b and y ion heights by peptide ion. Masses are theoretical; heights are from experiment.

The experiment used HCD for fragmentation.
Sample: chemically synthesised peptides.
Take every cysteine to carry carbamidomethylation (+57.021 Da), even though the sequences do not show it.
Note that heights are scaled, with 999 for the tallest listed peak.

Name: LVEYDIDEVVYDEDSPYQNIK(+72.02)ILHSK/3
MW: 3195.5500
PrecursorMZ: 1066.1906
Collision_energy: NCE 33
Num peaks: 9
147.113 424 y1
213.160 999 b2
342.202 421 b3
371.204 446 y3
484.288 367 y4
797.488 315 y6
910.572 277 y7
1024.615 279 y8
1412.790 439 y11

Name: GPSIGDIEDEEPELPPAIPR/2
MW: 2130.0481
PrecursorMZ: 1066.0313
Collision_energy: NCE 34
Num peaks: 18
155.081 97 b2
175.119 177 y1
242.114 293 b3
272.172 260 y2
355.198 54 b4
412.219 36 b5
527.246 67 b6
553.346 118 y5
650.398 999 y6
763.482 185 y7
989.578 695 y9
1118.620 140 y10
1247.663 185 y11
1362.690 173 y12
1491.733 233 y13
1604.817 83 y14
1719.844 67 y15
1776.865 160 y16

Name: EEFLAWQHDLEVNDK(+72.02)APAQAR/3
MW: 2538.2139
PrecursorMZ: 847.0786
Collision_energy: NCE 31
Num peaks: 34
175.119 281 y1
246.156 87 y2
259.092 273 b2
271.656 140 y5++
307.174 50 y6++
374.215 69 y3
406.161 103 b3
407.233 29 y7++
445.252 68 y4
519.245 26 b4
542.305 999 y5
590.282 61 b5
613.342 459 y6
635.299 12 b10++
806.376 9 b13++
813.458 146 y7
818.408 175 y14++
928.485 186 y8
975.477 48 y16++
999.466 5 b16++
1010.995 20 y17++
1041.479 23 b8
1042.528 109 y9
1141.072 14 y19++
1156.506 31 b9
1205.593 52 y20++
1269.590 41 b10
1270.639 39 y11
1383.723 4 y12
1398.632 44 b11
1497.701 7 b12
1726.771 41 b14
1763.867 11 y15
1926.887 4 b15

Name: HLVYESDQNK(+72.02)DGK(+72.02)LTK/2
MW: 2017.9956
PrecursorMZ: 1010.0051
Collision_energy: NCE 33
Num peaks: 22
147.113 168 y1
248.160 166 y2
251.150 999 b2
350.219 301 b3
361.245 141 y3
513.282 101 b4
561.361 67 y4
618.382 431 y5
642.325 122 b5
733.409 128 y6
844.384 54 b7
972.442 80 b8
1047.568 77 y8
1175.627 95 y9
1290.654 75 y10
1377.686 140 y11
1401.628 77 b11
1458.650 69 b12
1506.728 137 y12
1658.766 118 b13
1669.792 300 y13
1768.860 289 y14

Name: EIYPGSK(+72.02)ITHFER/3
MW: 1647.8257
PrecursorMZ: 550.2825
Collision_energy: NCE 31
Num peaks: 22
175.119 999 y1
226.119 97 y3++
243.134 267 b2
294.648 54 y4++
304.162 50 y2
345.172 148 y5++
424.213 29 b7++
451.230 148 y3
501.772 120 y7++
531.279 100 b9++
545.288 271 y8++
560.271 72 b5
573.799 565 y9++
588.289 129 y4
622.325 935 y10++
673.343 50 b11++
689.337 370 y5
703.857 186 y11++
802.421 103 y6
1002.537 74 y7
1089.569 45 y8
1146.590 116 y9

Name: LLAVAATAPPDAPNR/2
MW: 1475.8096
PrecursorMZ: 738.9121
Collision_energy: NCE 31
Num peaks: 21
175.119 39 y1
227.175 277 b2
289.162 3 y2
298.213 435 b3
383.696 69 y7++
386.215 79 y3
397.281 32 b4
419.214 19 y8++
457.252 345 y4
468.318 65 b5
539.355 33 b6
572.279 22 y5
640.403 26 b7
669.331 37 y6
711.440 24 b8
766.384 999 y7
837.421 172 y8
938.469 315 y9
1009.506 238 y10
1080.543 280 y11
1250.649 23 y13

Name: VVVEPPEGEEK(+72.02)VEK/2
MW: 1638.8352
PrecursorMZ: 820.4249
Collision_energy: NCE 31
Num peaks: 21
147.113 86 y1
199.144 658 b2
276.155 56 y2
298.213 190 b3
375.224 10 y3
427.255 85 b4
524.308 8 b5
558.775 123 y9++
575.340 29 y4
607.301 999 y10++
704.383 13 y5
747.372 15 b13++
833.425 24 y6
890.447 66 y7
1019.489 23 y8
1065.510 8 b10
1116.542 169 y9
1213.595 549 y10
1342.637 30 y11
1441.706 30 y12
1493.737 5 b13

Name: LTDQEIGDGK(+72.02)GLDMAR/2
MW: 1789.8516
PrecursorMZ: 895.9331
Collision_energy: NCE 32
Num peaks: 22
175.119 276 y1
215.139 190 b2
246.156 124 y2
330.166 145 b3
377.197 162 y3
458.225 202 b4
492.223 253 y4
546.261 13 y10++
587.267 340 b5
605.308 10 y5
662.329 362 y6
757.373 11 b7
839.391 32 y15++
862.445 53 y7
919.467 371 y8
1034.494 158 y9
1091.515 999 y10
1129.537 19 b10
1204.599 457 y11
1333.642 103 y12
1461.700 35 y13
1576.727 48 y14